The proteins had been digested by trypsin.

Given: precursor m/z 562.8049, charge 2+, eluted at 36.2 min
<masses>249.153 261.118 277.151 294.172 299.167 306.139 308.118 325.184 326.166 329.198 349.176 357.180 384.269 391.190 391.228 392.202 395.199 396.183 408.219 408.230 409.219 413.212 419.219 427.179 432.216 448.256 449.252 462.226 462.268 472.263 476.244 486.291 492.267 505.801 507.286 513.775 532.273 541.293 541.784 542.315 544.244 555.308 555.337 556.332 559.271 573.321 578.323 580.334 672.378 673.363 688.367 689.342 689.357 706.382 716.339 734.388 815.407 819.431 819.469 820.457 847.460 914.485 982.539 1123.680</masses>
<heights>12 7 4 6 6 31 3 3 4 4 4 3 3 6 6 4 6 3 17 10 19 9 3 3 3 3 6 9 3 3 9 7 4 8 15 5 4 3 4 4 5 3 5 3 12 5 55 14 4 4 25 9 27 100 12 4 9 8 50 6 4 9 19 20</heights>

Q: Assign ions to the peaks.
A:
  277.151 y2-NH3
  299.167 internal QAV
  306.139 b3
  391.190 y3-NH3
  391.228 a4
  408.230 y3
  413.212 internal QAVN
  419.219 b4
  476.244 internal AYIQ
  507.286 y4
  578.323 y5
  689.357 y6-NH3
  706.382 y6
  819.469 y7
  982.539 y8

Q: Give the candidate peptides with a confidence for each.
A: AAYIQAVNFK
Posterior probability: 99%

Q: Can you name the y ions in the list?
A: y3, y4, y5, y6, y7 and y8.

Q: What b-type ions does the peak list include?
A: b3 and b4.

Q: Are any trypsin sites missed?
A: None were missed.